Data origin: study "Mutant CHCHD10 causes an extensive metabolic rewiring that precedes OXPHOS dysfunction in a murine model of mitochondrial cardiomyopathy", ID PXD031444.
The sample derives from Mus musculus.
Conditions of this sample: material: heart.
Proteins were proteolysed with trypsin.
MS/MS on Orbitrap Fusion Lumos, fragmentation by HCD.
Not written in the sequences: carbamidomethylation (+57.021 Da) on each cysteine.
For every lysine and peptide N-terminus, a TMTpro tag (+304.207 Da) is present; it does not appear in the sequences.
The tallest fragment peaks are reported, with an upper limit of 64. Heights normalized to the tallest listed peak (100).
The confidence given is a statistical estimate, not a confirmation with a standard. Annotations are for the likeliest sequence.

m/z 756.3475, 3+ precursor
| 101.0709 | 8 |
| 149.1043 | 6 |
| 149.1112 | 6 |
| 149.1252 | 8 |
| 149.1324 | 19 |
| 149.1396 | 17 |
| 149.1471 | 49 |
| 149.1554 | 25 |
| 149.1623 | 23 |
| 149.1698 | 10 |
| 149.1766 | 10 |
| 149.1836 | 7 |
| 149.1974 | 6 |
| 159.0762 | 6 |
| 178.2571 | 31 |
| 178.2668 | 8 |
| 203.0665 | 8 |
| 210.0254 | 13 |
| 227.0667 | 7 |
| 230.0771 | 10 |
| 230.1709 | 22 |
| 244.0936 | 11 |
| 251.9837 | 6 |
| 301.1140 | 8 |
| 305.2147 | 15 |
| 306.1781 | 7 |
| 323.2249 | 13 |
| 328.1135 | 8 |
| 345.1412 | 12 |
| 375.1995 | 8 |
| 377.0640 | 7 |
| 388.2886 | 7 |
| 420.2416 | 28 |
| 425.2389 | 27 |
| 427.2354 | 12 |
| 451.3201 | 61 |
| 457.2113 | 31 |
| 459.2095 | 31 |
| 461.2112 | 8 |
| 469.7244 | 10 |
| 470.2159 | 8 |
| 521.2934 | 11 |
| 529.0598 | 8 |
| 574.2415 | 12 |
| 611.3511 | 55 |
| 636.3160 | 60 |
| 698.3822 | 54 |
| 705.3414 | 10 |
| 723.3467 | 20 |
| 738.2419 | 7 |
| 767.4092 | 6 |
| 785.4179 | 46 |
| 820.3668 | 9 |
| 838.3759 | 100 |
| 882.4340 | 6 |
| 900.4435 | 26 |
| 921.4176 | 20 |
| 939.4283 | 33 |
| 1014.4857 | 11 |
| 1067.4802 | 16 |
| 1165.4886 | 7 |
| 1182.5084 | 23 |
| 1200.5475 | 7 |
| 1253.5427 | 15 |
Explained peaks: 451.32 = y1; 611.35 = y2; 306.18 = y2^2; 698.38 = y3; 785.42 = y4; 900.44 = y5; 1014.49 = y6; 1200.55 = y8; 420.24 = b1; 521.29 = b2; 636.32 = b3; 723.35 = b4; 838.38 = b5; 939.43 = b6; 1067.48 = b7; 1182.51 = b8; 1253.54 = b9; 767.41 = y4-H2O; 882.43 = y5-H2O; 705.34 = b4-H2O; 820.37 = b5-H2O; 921.42 = b6-H2O; 1165.49 = b8-NH3; 203.07 = int(DS); 230.08 = int(ND); 244.09 = int(QD); 301.11 = int(DAN); 345.14 = int(DTQ); 101.07 = immonium Q; 305.21 = tag ion
Sequence: DTDSDTQDANDSSCK
Probability: 99%
Alternative assignments: none found
Chemical formula: C76[13C]14H145N21[15N]4O40S
Calculated mass: 2266.0152 Da
Share of listed intensity explained: 60%
Cleavages seen: 14 of 14
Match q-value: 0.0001
Protein match: Disks large-associated protein 4 (Dlgap4, B1AZP2)
Protein positions: 713-727
Protein's organism: Mus musculus
Observed mass: 2266.021 Da